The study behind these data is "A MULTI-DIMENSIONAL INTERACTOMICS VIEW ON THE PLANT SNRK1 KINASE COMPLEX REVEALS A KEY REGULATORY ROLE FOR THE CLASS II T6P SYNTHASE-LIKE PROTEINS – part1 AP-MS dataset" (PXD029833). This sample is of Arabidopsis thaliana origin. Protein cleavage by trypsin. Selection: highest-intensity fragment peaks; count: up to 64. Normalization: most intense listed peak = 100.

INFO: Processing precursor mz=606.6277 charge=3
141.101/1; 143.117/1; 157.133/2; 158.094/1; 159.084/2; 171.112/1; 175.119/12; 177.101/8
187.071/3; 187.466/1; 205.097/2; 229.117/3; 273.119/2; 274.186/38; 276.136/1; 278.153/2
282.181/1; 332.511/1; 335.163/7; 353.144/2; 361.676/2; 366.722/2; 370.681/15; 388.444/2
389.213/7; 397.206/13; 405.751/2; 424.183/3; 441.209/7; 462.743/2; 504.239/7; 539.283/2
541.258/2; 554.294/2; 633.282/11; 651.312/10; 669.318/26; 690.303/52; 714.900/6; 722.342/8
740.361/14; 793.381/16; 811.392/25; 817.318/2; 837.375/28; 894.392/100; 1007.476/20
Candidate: QGSPALDAALGFGEDDVR (0.99)
Molecular formula: C77H120N22O29
Monoisotopic mass: 1816.8592 Da
Precursor mass error: +1.2 ppm
Intensity explained: 89%
Cleavages seen: 14 of 17
Measured neutral mass: 1816.861 Da
Order not fixed by the main ion series: Q1-S3, P4-A5
Matched peaks:
143.117: internal LG-CO
158.094: a2+
171.112: internal LG
175.119: y1+
177.101: internal GF-CO
187.071: internal DA
205.097: internal GF
229.117: internal LD
273.119: b3+
274.186: y2+
282.181: internal PAL
353.144: b4-NH3+
389.213: y3+
397.206: internal PALD
424.183: b5-NH3+
441.209: b5+
504.239: y4+
539.283: internal PALDAA
554.294: b6+
633.282: y5+
651.312: b7-H2O+
669.318: b7+
690.303: y6+
722.342: b8-H2O+
740.361: b8+
793.381: b9-H2O+
811.392: b9+
837.375: y7+
894.392: y8+
1007.476: y9+